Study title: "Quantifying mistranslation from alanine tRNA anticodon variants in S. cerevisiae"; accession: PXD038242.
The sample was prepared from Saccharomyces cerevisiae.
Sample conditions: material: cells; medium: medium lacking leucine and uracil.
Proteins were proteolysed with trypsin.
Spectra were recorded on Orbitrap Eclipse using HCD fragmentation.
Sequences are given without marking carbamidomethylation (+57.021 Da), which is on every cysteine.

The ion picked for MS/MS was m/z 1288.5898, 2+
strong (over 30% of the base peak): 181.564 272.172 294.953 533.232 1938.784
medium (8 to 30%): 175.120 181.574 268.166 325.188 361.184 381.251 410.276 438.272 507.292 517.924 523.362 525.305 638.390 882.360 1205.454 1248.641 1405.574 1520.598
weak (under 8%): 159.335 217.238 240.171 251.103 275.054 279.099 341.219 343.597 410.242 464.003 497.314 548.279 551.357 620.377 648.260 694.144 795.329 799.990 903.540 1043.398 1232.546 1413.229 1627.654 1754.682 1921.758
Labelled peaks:
- 175.120: y1 +R
- 361.184: y3 +AD
- 533.232: y5 +GD
- 648.260: y6 +D
- 795.329: y7 +F
- 882.360: y8 +S
- 1205.454: y10 +YC
- 1405.574: y12 +SL
- 1520.598: y13 +D
- 1938.784: y17
- 381.251: b3 +LPK[Acetyl]
- 438.272: b4 +G
- 551.357: b5 +L
- 638.390: b6 +S
- 1921.758: y17-NH3
- 620.377: b6-H2O
- 410.276: a4
- 523.362: a5
- 325.188: int(PK[Acetyl]G)
- 341.219: int(K[Acetyl]GL)
- 525.305: int(PK[Acetyl]GLS)
Ranking:
1) LPK[Acetyl]GLSPSSFDSLYCSFDGDADR, 0.95
Modified residues: acetylation on K3 | Cleavages seen: 13 of 22 | From protein: Phosphoacetylglucosamine mutase (PCM1, P38628) | Position in protein: 281-303 | Taxon: Saccharomyces cerevisiae | Observed mass: 2575.165 Da | Stretches of unproven order: L1-K3, P7-F10, S12-L13, Y14-C15, G19-D20, A21-D22